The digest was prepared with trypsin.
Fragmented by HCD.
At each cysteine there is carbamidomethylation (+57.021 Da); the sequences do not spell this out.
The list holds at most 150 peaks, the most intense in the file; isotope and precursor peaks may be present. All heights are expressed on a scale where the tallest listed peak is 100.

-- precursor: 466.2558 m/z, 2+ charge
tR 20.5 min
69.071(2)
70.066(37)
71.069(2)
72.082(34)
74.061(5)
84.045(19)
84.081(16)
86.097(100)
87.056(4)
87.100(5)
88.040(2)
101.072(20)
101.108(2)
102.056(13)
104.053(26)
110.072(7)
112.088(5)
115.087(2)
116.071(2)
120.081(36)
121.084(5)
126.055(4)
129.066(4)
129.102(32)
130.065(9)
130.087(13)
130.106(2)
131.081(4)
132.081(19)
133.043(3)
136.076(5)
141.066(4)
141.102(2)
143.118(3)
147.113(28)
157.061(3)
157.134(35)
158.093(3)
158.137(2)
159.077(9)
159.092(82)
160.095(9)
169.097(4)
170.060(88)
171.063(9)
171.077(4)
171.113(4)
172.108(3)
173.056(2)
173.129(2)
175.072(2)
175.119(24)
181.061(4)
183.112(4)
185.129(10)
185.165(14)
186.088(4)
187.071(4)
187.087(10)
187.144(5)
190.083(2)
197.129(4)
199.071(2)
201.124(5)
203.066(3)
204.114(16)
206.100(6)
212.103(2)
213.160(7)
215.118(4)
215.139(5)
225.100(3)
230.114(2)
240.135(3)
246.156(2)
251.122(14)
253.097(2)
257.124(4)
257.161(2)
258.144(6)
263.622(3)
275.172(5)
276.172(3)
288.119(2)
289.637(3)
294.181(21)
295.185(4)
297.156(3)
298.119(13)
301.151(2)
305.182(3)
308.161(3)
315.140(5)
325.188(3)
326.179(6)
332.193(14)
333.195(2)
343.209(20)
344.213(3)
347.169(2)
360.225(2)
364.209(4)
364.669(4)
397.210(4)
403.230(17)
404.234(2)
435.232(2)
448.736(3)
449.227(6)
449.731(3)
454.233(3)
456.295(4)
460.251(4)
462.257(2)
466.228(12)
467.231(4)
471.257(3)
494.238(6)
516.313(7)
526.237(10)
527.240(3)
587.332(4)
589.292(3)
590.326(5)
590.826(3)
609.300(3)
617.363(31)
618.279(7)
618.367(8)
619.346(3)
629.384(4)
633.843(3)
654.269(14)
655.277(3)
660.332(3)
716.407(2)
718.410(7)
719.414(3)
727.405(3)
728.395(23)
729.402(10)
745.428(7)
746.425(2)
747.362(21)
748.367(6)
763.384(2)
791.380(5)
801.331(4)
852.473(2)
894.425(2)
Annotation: y_1 147.113 | y_2 275.172 | y_3 332.193 | y_4 403.230 | y_5 516.313 | y_6 617.363 | y_7 745.428 | y_1-H2O 129.102 | y_1-NH3 130.087 | y_2-H2O 257.161 | y_2-NH3 258.144 | y_7-H2O 727.405 | y_7-NH3 728.395 | y_7-H2O 2+ 364.209 | b_2-NH3 298.119 | int(AGQ) 257.124 | imm(T) 74.061 | imm(Q-NH3) 84.045 | imm(K-NH3) 84.081 | imm(L/I) 86.097 | imm(Q) 101.072 | imm(K) 101.108 | imm(W) 159.092 | imm(L/I) isotope 87.100 | y_1-H2O isotope 130.106 | imm(W) isotope 160.095 | y_3 isotope 333.195 | y_4 isotope 404.234 | y_6 isotope 618.367 | y_7-NH3 isotope 729.402 | y_7 isotope 746.425
Interpretation: WQTLAGQK
Match confidence: 0.99
Other candidates: none found
Mods: none; Chemical formula: C42H66N12O12; Theoretical neutral mass: 930.4923 Da; Precursor mass error: +5.1 ppm; Bond coverage: 7 of 7; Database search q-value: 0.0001; Precursor neutral mass: 930.497 Da; Residues whose order the peaks leave open: none